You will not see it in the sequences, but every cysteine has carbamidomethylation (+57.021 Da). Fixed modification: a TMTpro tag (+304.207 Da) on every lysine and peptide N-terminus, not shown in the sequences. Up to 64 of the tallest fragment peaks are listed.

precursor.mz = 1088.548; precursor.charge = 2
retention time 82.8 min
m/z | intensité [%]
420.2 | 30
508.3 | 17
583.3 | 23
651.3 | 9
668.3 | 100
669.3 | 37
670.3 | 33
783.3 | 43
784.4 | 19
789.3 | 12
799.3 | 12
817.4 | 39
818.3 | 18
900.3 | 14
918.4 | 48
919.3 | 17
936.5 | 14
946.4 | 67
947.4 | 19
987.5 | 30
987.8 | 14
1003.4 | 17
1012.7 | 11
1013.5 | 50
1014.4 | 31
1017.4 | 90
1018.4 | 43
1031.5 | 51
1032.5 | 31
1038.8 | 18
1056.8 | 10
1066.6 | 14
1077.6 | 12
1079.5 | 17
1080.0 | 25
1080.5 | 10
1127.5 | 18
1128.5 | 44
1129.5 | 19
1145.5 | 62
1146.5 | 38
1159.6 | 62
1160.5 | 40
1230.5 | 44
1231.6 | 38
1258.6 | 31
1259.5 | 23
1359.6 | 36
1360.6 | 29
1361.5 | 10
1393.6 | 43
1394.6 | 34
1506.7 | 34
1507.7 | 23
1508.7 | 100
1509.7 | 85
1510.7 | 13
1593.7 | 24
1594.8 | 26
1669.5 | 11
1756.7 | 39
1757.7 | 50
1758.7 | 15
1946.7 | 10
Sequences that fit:
1) DYSFTIQAYDCGK (0.99)
Elemental formula: C85[13C]14H148N18[15N]4O30S; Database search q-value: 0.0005; Neutral mass: 2175.081 Da
Marked peaks:
m/z 1508.7: b10+
m/z 668.3: y3+
m/z 1017.4: y6+
m/z 1509.7: b10+ iso1
m/z 946.4: y5+
m/z 1145.5: y7+
m/z 1159.6: b7+
m/z 1031.5: b6+
m/z 1757.7: y12+ iso1
m/z 1013.5: b6-H2O+
m/z 918.4: b5+
m/z 1230.5: b8+
m/z 783.3: y4+
m/z 1018.4: y6+ iso1
m/z 1393.6: b9+
m/z 1160.5: b7+ iso1
m/z 1756.7: y12+
m/z 817.4: b4+
m/z 1231.6: b8+ iso1
m/z 1146.5: y7+ iso1
m/z 669.3: y3+ iso1
m/z 1359.6: y9+
m/z 1506.7: y10+
m/z 1394.6: b9+ iso1
m/z 1032.5: b6+ iso1
m/z 1258.6: y8+
m/z 1014.4: b6-H2O+ iso1
m/z 420.2: b1+
m/z 1360.6: y9+ iso1
m/z 1594.8: y11+ iso1
m/z 1593.7: y11+
m/z 1259.5: y8+ iso1
m/z 583.3: b2+
m/z 1507.7: y10+ iso1
m/z 947.4: y5+ iso1
m/z 784.4: y4+ iso1
m/z 1127.5: y7-H2O+
m/z 818.3: b4+ iso1
m/z 919.3: b5+ iso1
m/z 508.3: y2+
m/z 1079.5: p-H2O++
m/z 900.3: b5-H2O+
m/z 789.3: a4+
m/z 799.3: b4-H2O+
m/z 651.3: y3-NH3+

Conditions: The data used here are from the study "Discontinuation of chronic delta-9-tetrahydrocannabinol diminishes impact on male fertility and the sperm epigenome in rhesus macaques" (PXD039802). Sample: Macaca mulatta. Cleavage enzyme: trypsin. Spectra were acquired on Orbitrap Fusion. Fragment m/z values are accurate only to about 0.5.